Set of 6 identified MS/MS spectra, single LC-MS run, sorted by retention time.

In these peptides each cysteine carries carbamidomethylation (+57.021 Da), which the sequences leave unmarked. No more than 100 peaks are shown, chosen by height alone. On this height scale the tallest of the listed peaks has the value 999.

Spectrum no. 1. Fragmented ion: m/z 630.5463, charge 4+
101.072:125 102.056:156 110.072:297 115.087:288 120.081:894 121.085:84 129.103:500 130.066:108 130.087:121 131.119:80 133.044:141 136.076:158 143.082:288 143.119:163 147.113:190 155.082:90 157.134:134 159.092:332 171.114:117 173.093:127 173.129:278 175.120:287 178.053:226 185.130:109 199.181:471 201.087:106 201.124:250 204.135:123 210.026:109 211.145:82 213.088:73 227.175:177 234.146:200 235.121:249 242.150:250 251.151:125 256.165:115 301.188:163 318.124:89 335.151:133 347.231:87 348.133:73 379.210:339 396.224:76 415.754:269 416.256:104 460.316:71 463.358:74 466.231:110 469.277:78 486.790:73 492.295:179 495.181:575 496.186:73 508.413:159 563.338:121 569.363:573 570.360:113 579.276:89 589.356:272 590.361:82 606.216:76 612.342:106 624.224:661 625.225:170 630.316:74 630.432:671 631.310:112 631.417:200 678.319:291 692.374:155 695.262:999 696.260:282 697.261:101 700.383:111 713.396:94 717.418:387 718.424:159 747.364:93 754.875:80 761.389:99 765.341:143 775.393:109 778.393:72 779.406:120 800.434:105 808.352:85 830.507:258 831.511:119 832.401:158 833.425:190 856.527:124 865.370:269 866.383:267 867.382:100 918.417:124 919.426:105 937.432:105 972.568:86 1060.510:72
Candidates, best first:
#1 LQHLAESWGGKENGFGLAECCR 99%
Precursor error: +3.1 ppm
Source protein: E3 ubiquitin-protein ligase HUWE1 (HUWE1, Q7Z6Z7)
Residues: 163-184
Residues whose order the peaks leave open: L1-Q2, A5-E6, W8-F15
Interpreted peaks: 101.072 Imm-Q; 102.056 Imm-E; 110.072 Imm-H; 120.081 Imm-F; 121.085 Imm-F isotope; 133.044 Imm-C(cam); 159.092 Imm-W; 175.120 y1+; 242.150 b2+; 318.124 y2-NH3+; 335.151 y2+; 348.133 y5++; 379.210 b3+; 492.295 b4+; 495.181 y3+; 496.186 y3+ isotope; 606.216 y4-H2O+; 624.224 y4+; 625.225 y4+ isotope; 692.374 b6+; 695.262 y5+; 696.260 y5+ isotope; 697.261 y5+ 2nd isotope; 761.389 b7-H2O+; 779.406 b7+; 808.352 y6+; 865.370 y7+

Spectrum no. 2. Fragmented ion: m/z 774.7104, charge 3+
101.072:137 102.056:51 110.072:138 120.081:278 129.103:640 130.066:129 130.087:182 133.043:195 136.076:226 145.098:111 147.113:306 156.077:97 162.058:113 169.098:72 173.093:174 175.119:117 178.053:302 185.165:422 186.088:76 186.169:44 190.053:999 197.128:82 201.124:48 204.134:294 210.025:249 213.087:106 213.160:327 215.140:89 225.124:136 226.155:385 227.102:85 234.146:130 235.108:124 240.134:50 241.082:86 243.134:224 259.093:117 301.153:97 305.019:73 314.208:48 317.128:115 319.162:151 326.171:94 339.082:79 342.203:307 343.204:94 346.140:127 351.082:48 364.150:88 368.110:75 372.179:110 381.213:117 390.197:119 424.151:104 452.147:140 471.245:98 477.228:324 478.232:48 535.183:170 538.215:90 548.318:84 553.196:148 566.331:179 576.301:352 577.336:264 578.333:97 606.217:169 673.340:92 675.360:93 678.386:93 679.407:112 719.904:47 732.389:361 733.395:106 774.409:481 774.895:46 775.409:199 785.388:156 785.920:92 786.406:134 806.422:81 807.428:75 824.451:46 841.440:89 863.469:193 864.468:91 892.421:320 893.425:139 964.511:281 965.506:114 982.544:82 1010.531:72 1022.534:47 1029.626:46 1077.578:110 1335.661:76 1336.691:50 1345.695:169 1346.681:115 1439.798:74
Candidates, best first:
#1 [+42.0106]-M[+15.9949]DFTAQPKPATALCGVVSADGK 99%
Precursor error: +2.7 ppm
Source protein: Sister chromatid cohesion protein PDS5 homolog A (PDS5A, Q29RF7)
Residues: 1-22
Residues whose order the peaks leave open: D2-F3, A5-Q6, P7-K8, P9-L13
Interpreted peaks: 101.072 Imm-Q; 120.081 Imm-F; 129.103 y1-H2O+; 130.087 y1-NH3+; 133.043 Imm-C(cam); 147.113 y1+; 162.058 a1+; 190.053 b1+; 204.134 y2+; 241.082 b2-CH4SO+; 301.153 y3-H2O+; 317.128 int(CGV); 319.162 y3+; 346.140 int(DFT-H2O); 364.150 int(DFT); 390.197 y4+; 424.151 a3+; 452.147 b3+; 477.228 y5+; 478.232 y5+ isotope; 535.183 b4-H2O+; 553.196 b4+; 566.331 int(PKPATA); 576.301 y6+; 606.217 b5-H2O+; 673.340 y14++; 675.360 y7+; 732.389 y8+; 733.395 y8+ isotope; 785.920 y16++; 841.440 y17-NH3++; 892.421 y9+; 893.425 y9+ isotope; 1345.695 y14+

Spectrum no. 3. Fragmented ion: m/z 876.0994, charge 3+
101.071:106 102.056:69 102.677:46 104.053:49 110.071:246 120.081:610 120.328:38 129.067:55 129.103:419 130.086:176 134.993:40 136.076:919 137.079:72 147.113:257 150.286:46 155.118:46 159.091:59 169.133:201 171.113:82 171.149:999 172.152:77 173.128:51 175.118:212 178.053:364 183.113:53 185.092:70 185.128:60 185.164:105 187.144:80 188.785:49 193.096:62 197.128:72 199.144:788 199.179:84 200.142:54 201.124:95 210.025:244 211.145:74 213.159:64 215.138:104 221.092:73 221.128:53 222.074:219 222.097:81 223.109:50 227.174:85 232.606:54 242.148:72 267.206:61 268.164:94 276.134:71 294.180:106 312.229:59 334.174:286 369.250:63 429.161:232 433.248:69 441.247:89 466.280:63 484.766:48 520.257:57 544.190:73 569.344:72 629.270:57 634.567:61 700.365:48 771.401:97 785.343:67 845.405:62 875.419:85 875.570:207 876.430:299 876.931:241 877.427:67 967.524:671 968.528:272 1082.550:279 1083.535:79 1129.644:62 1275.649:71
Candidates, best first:
#1 VVLGYLDDPSEDIQDPVSDKFFK 90%
Precursor error: -3.3 ppm
Source protein: Phospholipase D1 (PLD1, Q13393)
Residues: 962-984
Residues whose order the peaks leave open: Y5-Q14, P16-V17, S18-D19
Interpreted peaks: 101.071 Imm-Q; 102.056 Imm-E; 120.081 Imm-F; 129.103 y1-H2O+; 130.086 y1-NH3+; 136.076 Imm-Y; 137.079 Imm-Y isotope; 147.113 y1+; 169.133 int(PV-CO); 171.113 int(LG); 171.149 a2+; 172.152 a2+ isotope; 185.092 int(PS); 185.164 int(VL-CO); 193.096 int(GY-CO); 197.128 int(PV); 199.144 b2+; 213.159 int(VL); 221.092 int(GY); 221.128 y3++; 242.148 int(IQ); 294.180 y2+; 312.229 b3+; 334.174 y5-NH3++; 369.250 b4+; 429.161 int(DPSE); 433.248 int(VLGY); 441.247 y3+; 569.344 y4+; 771.401 y6+; 967.524 y8+; 968.528 y8+ isotope; 1082.550 y9+

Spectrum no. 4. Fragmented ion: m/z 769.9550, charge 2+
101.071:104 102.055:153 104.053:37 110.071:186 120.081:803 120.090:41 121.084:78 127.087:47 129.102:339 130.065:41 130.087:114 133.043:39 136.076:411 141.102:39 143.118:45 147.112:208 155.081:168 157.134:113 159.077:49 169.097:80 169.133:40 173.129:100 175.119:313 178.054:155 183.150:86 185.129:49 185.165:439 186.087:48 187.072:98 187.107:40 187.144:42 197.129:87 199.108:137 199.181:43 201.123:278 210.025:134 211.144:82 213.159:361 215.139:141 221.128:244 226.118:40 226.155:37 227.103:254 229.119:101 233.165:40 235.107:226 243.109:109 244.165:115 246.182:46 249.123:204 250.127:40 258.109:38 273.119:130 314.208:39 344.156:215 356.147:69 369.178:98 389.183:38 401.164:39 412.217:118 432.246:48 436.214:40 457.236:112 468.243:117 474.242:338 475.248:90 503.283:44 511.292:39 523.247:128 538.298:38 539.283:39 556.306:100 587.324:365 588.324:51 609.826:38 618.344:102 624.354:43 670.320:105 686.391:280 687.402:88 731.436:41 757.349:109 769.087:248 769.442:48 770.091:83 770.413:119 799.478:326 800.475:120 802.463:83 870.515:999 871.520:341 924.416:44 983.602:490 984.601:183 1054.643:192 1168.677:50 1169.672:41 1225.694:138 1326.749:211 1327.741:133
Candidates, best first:
#1 VLTGNAIALVLGGGGAR 99%
Precursor error: +0.9 ppm
Source protein: Patatin-like phospholipase domain-containing protein 7 (PNPLA7, Q6ZV29)
Residues: 920-936
Residues whose order the peaks leave open: V1-L2, G12-A16
Interpreted peaks: 175.119 y1+; 185.165 a2+; 186.087 int(GGA); 213.159 b2+; 243.109 int(GNA); 273.119 int(TGN); 314.208 b3+; 344.156 int(TGNA); 468.243 b5-NH3+; 474.242 y6+; 475.248 y6+ isotope; 538.298 b6-H2O+; 539.283 b6-NH3+; 556.306 b6+; 587.324 y7+; 588.324 y7+ isotope; 686.391 y8+; 799.478 y9+; 800.475 y9+ isotope; 870.515 y10+; 871.520 y10+ isotope; 983.602 y11+; 984.601 y11+ isotope; 1054.643 y12+; 1168.677 y13+; 1169.672 y13+ isotope; 1225.694 y14+; 1326.749 y15+; 1327.741 y15+ isotope

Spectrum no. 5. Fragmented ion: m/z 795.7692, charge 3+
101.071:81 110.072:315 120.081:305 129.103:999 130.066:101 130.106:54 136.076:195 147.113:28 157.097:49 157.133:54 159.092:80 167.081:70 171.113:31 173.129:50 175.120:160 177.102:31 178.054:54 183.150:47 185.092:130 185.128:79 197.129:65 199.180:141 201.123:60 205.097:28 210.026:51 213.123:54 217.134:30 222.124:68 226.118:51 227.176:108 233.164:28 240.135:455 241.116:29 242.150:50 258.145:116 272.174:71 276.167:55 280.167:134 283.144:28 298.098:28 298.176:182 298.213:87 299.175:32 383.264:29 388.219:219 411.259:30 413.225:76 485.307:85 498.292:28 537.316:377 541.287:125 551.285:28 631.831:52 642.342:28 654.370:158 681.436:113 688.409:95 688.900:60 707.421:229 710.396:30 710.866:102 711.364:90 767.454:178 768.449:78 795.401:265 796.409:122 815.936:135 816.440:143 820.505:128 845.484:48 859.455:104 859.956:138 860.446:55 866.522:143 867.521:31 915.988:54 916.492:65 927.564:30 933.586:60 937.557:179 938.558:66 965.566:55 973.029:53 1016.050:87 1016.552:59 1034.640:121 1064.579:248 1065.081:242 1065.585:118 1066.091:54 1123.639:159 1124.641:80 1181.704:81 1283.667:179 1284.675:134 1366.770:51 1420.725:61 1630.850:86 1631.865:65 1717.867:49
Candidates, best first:
#1 KEPSLLSPLHCWAVLLQHTR 99%
Precursor error: +3.0 ppm
Source protein: Rho GTPase-activating protein 4 (ARHGAP4, P98171)
Residues: 92-111
Residues whose order the peaks leave open: K1-E2, S4-L5, P8-L9
Interpreted peaks: 101.071 Imm-Q; 110.072 Imm-H; 159.092 Imm-W; 175.120 y1+; 240.135 b2-H2O+; 241.116 b2-NH3+; 258.145 b2+; 276.167 y2+; 280.167 int(PSL-H2O); 298.176 int(PSL); 411.259 int(PSLL); 413.225 y3+; 498.292 int(PSLLS); 541.287 y4+; 631.831 b11++; 642.342 y10++; 654.370 y5+; 710.866 y11++; 711.364 y11++ isotope; 767.454 y6+; 815.936 y13++; 816.440 y13++ isotope; 859.455 y14++; 859.956 y14++ isotope; 866.522 y7+; 867.521 y7+ isotope; 915.988 y15++; 916.492 y15++ isotope; 937.557 y8+; 938.558 y8+ isotope; 965.566 b9+; 1016.050 y17++; 1016.552 y17++ isotope; 1064.579 y18++; 1065.081 y18++ isotope; 1065.585 y18++ 2nd isotope; 1066.091 y18++ 3rd isotope; 1123.639 y9+; 1124.641 y9+ isotope; 1283.667 y10+; 1284.675 y10+ isotope; 1420.725 y11+; 1630.850 y13+; 1631.865 y13+ isotope

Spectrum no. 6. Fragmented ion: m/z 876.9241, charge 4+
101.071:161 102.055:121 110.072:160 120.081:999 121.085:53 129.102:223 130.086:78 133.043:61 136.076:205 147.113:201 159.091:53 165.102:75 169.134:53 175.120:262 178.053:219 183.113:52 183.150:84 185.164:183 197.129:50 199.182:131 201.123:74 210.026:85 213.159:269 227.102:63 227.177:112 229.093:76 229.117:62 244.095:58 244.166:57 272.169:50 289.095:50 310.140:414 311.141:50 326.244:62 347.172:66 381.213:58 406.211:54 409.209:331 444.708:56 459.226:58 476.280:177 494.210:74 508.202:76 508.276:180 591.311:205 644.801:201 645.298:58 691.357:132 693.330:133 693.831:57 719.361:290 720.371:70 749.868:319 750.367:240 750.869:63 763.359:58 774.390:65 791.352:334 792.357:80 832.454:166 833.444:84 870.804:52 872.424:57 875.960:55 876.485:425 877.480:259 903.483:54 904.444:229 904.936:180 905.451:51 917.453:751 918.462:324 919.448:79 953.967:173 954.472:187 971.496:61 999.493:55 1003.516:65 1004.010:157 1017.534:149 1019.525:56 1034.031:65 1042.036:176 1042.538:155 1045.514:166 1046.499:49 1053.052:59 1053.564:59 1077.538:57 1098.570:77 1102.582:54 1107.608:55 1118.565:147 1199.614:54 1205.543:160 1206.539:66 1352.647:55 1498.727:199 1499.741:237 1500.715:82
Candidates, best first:
#1 RYPLEDHTEFPLPPDVVFFCQPEGCLSVR 99%
Precursor error: +0.9 ppm
Source protein: MAP kinase-activating death domain protein (MADD, Q8WXG6)
Residues: 37-65
Residues whose order the peaks leave open: R1-D6, H7-F10, P13-D15, P22-E23, G24-V28
Interpreted peaks: 101.071 Imm-Q; 102.055 Imm-E; 110.072 Imm-H; 120.081 Imm-F; 121.085 Imm-F isotope; 133.043 Imm-C(cam); 136.076 Imm-Y; 175.120 y1+; 310.140 int(PPD); 311.141 int(PPD) isotope; 409.209 int(PPDV); 459.226 y8++; 508.276 int(PPDVV); 644.801 b10++; 645.298 b10++ isotope; 691.357 y6+; 693.330 b11++; 693.831 b11++ isotope; 749.868 b12++; 750.367 b12++ isotope; 750.869 b12++ 2nd isotope; 774.390 b6+; 791.352 y13-NH3++; 872.424 prec-H2O++++; 904.444 b15++; 917.453 y8+; 918.462 y8+ isotope; 953.967 b16++; 954.472 b16++ isotope; 1003.516 b17++; 1045.514 y9+; 1205.543 y10+; 1206.539 y10+ isotope; 1498.727 b12+; 1499.741 b12+ isotope

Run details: The sample derives from Homo sapiens. Protease used: trypsin. Fragmentation | HCD.